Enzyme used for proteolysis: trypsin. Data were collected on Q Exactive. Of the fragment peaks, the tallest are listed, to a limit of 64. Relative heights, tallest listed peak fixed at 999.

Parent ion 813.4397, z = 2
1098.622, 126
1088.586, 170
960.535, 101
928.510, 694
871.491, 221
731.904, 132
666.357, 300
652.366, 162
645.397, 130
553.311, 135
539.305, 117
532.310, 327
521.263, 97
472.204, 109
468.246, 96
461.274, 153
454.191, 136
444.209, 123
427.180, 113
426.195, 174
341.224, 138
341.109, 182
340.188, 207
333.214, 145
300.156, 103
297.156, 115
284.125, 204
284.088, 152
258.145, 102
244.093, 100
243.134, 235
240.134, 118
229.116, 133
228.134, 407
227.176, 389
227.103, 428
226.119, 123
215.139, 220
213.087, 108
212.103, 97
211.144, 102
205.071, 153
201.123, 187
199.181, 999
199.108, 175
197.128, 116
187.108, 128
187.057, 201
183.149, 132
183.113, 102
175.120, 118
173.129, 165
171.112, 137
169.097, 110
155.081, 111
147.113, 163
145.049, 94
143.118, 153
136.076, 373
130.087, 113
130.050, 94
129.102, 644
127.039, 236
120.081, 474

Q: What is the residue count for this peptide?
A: 16 residues in total.

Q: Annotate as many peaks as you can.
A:
147.113: y1 +K
333.214: y3 +SV
461.274: y4 +Q
532.310: y5 +A
645.397: y6 +I
871.491: y8 +PE
928.510: y9 +G
1098.622: y11 +GI
227.176: b2 +LI
129.102: y1-H2O
130.087: y1-NH3
199.181: a2
228.134: int. GIG
284.125: int. GPE
300.156: int. IEG
340.188: int. PEI

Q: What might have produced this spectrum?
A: LIEGDGIGPEIAQSVK (99%)

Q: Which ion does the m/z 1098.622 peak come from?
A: That peak, m/z 1098.622, is y11: the last 11 residues (GIGPEIAQSVK), charge 1+.

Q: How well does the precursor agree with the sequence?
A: Computed m/z 813.4409, giving -1.4 ppm error.